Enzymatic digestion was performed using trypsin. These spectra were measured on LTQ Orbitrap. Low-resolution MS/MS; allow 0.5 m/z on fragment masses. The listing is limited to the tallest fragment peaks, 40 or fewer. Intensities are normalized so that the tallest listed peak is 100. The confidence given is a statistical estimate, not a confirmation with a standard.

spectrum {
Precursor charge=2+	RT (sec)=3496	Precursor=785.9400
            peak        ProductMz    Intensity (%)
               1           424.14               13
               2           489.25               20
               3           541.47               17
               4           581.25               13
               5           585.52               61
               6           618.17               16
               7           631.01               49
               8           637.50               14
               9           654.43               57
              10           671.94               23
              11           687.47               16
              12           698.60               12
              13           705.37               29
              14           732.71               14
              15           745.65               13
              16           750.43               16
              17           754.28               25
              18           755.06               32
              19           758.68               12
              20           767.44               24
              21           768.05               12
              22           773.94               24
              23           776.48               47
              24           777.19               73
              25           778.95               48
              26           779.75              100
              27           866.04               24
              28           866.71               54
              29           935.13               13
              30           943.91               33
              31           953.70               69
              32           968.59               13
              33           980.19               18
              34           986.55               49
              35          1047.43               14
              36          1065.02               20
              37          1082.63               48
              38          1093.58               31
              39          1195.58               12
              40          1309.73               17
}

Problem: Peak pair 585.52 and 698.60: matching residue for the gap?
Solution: The step is 113.08; leucine or isoleucine (L/I) has residue mass 113.08 and matches it.

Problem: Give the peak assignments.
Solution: 489.25 -> b4; 585.52 -> y5; 671.94 -> y12^2; 687.47 -> b6-18; 698.60 -> y6; 705.37 -> b6; 777.19 -> precursor-18^2; 866.71 -> y8; 953.70 -> y9; 968.59 -> b9-18; 986.55 -> b9; 1082.63 -> y10; 1195.58 -> y11; 1309.73 -> b12

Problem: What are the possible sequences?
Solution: IDFIESPALPILDK
Probability correct: 0.99

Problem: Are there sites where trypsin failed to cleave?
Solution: Zero.

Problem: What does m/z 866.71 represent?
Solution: Assignment for m/z 866.71: y8, i.e. the last 8 residues (PALPILDK), charge 1+.

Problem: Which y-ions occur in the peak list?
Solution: y5, y6, y8, y9, y10, y11 and y12.

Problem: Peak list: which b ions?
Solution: b4, b6, b9 and b12.